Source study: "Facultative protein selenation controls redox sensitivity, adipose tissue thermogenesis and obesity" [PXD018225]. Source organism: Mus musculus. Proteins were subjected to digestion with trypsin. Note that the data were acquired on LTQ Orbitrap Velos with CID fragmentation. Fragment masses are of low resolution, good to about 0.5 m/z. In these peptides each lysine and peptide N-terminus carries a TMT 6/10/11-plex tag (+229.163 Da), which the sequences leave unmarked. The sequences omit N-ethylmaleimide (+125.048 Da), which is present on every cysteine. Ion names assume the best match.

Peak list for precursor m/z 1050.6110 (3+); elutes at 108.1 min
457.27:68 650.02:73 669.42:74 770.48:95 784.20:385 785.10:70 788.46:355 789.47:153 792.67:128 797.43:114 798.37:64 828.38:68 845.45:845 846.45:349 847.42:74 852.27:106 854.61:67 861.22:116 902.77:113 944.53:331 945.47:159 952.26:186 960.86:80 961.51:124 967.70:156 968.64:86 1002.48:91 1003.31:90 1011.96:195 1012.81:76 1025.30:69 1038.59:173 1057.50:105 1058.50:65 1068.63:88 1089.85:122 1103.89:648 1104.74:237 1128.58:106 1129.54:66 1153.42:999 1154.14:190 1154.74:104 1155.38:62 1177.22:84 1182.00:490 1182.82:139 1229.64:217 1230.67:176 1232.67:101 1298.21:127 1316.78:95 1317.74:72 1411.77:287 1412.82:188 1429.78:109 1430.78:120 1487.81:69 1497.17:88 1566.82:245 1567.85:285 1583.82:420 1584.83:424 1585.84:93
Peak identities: 788.46 y6, 845.45 y7 +G, 944.53 y8 +V, 1057.50 y9 +L, 1128.58 y10 +A, 1229.64 y11 +T, 1583.82 y15, 792.67 y15++, 1177.22 y22++, 1298.21 y24++ +LQ, 457.27 b2 +VQ, 669.42 b4 +VL, 797.43 b5 +Q, 854.61 b6 +G, 1068.63 b8 +LT, 1316.78 b10 +FT, 784.20 b12++ +LH, 961.51 b16++, 1011.96 b17++ +T, 1103.89 b19++ +AL, 1153.42 b20++ +V, 1182.00 b21++ +G, 770.48 y6-H2O, 828.38 y7-NH3, 952.26 b16-H2O++, 861.22 b14++ or y16++, 1038.59 b18-NH3++ or b18-H2O++, 1232.67 y23-NH3++ or y23-H2O++, 1429.78 y13 or b11, 1566.82 b12 or y15-NH3, 789.47 y6 13C, 798.37 b5 13C, 846.45 y7 13C, 945.47 y8 13C, 1058.50 y9 13C, 1129.54 y10 13C, 1230.67 y11 13C, 1317.74 b10 13C, 1584.83 y15 13C
Assignment: VQVLQGLTFTLHPGTVTALVGPNGSGK (confidence 0.99)
Modified residues: only the fixed ones
Theoretical neutral mass: 3148.8014 Da
Precursor error: +3.1 ppm
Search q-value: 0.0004
Protein match: Antigen peptide transporter 1 (Tap1, P21958)
Location: 494-520
Measured neutral mass: 3148.811 Da
Order not fixed by the main ion series: V1-Q2, L7-T8, F9-T10, L11-H12, P13-V16, P22-K27